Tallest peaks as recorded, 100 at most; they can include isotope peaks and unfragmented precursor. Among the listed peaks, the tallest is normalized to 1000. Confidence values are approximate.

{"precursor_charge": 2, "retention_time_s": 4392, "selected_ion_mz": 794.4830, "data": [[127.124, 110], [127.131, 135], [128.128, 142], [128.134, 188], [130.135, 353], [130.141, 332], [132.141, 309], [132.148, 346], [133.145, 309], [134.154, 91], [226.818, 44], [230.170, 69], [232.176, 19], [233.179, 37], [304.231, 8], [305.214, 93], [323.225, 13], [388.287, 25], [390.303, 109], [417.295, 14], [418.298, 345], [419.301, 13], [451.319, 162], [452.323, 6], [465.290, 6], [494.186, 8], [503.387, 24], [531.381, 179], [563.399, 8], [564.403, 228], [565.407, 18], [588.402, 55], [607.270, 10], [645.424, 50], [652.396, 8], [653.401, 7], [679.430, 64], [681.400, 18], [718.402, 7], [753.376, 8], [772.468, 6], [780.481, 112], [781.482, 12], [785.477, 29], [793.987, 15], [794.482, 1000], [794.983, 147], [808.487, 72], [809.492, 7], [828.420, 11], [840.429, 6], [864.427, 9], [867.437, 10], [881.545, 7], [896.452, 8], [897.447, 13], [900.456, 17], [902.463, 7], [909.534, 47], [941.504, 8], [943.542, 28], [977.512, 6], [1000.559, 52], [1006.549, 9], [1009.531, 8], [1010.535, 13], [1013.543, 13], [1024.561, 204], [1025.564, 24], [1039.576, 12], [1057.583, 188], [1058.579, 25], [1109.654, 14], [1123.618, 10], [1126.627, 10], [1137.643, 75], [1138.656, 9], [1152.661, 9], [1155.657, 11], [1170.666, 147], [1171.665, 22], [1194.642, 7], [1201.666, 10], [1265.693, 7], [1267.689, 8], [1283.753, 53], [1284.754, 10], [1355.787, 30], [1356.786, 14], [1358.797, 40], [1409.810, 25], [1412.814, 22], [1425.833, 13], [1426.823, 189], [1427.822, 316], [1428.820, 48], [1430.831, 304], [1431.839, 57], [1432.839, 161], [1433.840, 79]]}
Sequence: (tmtpro)-LIGGYTDLK(tmtpro) (secure)
Molecular formula: C61[13C]14H124N12[15N]4O20
Calculated mass: 1586.9529 Da
Precursor error: -0.9 ppm
Explained intensity: 76%
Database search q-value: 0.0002
From protein: Glutaredoxin (grxC, Q6MNE8)
Protein's organism: Bdellovibrio bacteriovorus
Peak labels: 127.124 (reporter) | 127.131 (reporter) | 128.128 (reporter) | 128.134 (reporter) | 130.135 (reporter) | 130.141 (reporter) | 132.141 (reporter) | 132.148 (reporter) | 133.145 (reporter) | 134.154 (reporter) | 305.214 (whole tag) | 390.303 (a1) | 418.298 (b1) | 419.301 (b1 iso1) | 451.319 (y1) | 452.323 (y1 iso1) | 503.387 (a2) | 531.381 (b2) | 564.403 (y2) | 565.407 (y2 iso1) | 588.402 (b3) | 645.424 (b4) | 679.430 (y3) | 780.481 (y4) | 781.482 (y4 iso1) | 785.477 (parent-H2O++) | 794.482 (parent++) | 794.983 (parent++ iso1) | 808.487 (b5) | 809.492 (b5 iso1) | 881.545 (a6) | 909.534 (b6) | 943.542 (y5) | 1000.559 (y6) | 1006.549 (b7-H2O) | 1024.561 (b7) | 1025.564 (b7 iso1) | 1039.576 (y7-H2O) | 1057.583 (y7) | 1058.579 (y7 iso1) | 1109.654 (a8) | 1137.643 (b8) | 1138.656 (b8 iso1) | 1152.661 (y8-H2O) | 1170.666 (y8) | 1171.665 (y8 iso1)

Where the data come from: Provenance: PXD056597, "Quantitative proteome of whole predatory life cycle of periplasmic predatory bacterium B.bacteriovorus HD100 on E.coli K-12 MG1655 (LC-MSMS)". The biological source of the sample is Bdellovibrio bacteriovorus HD100. Experimental condition: strain: HD100 and K-12 MG1655; material: cell pellet; genotype: wild type; medium: Ca/HEPES buffer. Digestion of the proteins employed trypsin. MS instrument: Orbitrap Fusion Lumos.